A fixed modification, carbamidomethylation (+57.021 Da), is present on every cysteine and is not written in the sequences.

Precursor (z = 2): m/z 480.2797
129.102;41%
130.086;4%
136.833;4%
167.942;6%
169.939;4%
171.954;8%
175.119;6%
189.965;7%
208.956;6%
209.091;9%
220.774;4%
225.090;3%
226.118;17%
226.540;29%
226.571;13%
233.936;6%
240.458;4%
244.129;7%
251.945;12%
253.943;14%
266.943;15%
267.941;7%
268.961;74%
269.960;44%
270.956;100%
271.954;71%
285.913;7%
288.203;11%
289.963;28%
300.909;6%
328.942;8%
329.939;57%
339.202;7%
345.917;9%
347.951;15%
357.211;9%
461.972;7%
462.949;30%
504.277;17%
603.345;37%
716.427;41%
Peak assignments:
* 175.12 = y1
* 226.12 = b2-H2O
* 244.13 = b2
* 288.20 = y2
* 339.20 = b3-H2O
* 357.21 = b3
* 504.28 = y4
* 603.35 = y5
* 716.43 = y6
Suggested sequence: DKLVSELR (85%) or DKIVSELR (10%)
These differ only by I and L, which have the same mass.
Chemical formula: C41H74N12O14
Cleavages seen: 5 of 7
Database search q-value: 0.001
Specificity: one end was not made by the enzyme
Residues the ladder does not order: D1-K2, S5-E6

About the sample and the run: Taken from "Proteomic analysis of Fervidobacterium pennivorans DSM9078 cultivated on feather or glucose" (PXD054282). The sample was prepared from Fervidobacterium pennivorans DSM 9078. Recorded for this sample: strain: DSM 9078; genome: CP003260. Cleaved with trypsin. The instrument in this experiment was Orbitrap Exploris 480.